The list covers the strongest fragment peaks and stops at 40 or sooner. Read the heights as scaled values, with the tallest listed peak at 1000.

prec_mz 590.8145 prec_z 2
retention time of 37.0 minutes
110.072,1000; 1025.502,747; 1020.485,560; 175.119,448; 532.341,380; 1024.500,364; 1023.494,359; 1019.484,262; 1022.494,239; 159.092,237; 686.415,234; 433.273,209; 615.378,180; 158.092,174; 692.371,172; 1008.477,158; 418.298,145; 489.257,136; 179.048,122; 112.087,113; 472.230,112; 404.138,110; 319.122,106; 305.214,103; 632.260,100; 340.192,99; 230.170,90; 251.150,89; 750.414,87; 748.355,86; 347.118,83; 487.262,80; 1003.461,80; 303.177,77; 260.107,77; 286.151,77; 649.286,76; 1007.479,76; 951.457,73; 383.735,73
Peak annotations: 175.12 = y_1 | 532.34 = b_2 | 159.09 = imm. W | 433.27 = b_1 | 158.09 = y_1-NH3 | 692.37 = b_3 | 489.26 = y_4 | 112.09 = imm. R-NH3 | 472.23 = y_4-NH3 | 404.14 = internal C[+57.0215]WG | 305.21 = intact tag | 632.26 = y_5-NH3 | 748.36 = y_6 | 303.18 = y_3 | 286.15 = y_3-NH3 | 649.29 = y_5
Top candidate: [+304.2071]-QVC[+57.0215]WGAR
Confidence in the match: 99%
Modified residues: a TMTpro tag on the N-terminus and carbamidomethylation on C3
Chemical formula: C45[13C]7H82N14[15N]2O13S
Theoretical neutral mass: 1179.6144 Da
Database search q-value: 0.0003
From protein: Cytochrome c oxidase assembly factor 6 homolog (COA6, Q5JTJ3)
Residues: 56-62
Order not fixed by the main ion series: G5-A6

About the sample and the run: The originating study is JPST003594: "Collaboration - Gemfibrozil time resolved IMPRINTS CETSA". Species sampled: Homo sapiens. Recorded for this sample: strain: PC3; fraction: 12. Digestion was done with trypsin. Setup: Q Exactive, HCD.